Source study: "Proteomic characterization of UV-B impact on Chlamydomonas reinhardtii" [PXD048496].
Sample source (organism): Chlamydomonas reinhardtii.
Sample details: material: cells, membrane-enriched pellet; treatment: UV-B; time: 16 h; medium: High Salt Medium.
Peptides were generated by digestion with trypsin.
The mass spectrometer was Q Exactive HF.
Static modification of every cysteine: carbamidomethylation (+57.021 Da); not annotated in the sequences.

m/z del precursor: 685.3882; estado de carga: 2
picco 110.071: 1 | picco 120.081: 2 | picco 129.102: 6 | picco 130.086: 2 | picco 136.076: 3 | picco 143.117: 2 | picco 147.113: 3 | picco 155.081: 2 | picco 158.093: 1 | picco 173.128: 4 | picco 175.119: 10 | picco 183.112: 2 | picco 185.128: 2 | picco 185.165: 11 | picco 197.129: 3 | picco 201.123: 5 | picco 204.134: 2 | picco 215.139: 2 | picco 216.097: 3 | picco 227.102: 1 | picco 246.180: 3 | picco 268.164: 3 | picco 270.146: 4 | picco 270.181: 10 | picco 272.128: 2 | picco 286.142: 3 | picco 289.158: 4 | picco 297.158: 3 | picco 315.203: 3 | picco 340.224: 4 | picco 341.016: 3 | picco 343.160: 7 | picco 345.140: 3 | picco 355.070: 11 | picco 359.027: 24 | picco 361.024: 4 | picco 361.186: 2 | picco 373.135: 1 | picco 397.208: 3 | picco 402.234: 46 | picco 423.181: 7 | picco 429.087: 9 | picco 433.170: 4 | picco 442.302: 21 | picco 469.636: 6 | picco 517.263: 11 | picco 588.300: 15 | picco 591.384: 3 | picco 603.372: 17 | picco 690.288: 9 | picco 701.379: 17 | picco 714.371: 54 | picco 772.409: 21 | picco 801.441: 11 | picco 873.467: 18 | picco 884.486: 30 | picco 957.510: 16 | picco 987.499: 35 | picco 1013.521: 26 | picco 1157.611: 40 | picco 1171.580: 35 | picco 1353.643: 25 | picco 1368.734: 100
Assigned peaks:
147.113 → y1 +K
204.134 → y2 +G
402.234 → y4 +PT
517.263 → y5 +D
588.300 → y6 +A
701.379 → y7 +I
772.409 → y8 +A
873.467 → y9 +T
987.499 → y10 +N
1157.611 → y12 +GI
270.181 → b3 +VIG
129.102 → y1-H2O
130.086 → y1-NH3
185.165 → a2
397.208 → IADP internal
First choice: VIGINTAIADPTGK
Assignment confidence: 0.99
Modifications: none
Formula: C60H104N16O20
Precursor error: +0.4 ppm
Explained intensity: 32%
Bond coverage: 11 of 13
Protein match: PDZ domain-containing protein (CHLRE_12g498500v5, A0A2K3D3G2)
Location: 300-313
Taxon: Chlamydomonas reinhardtii
Measured neutral mass: 1368.762 Da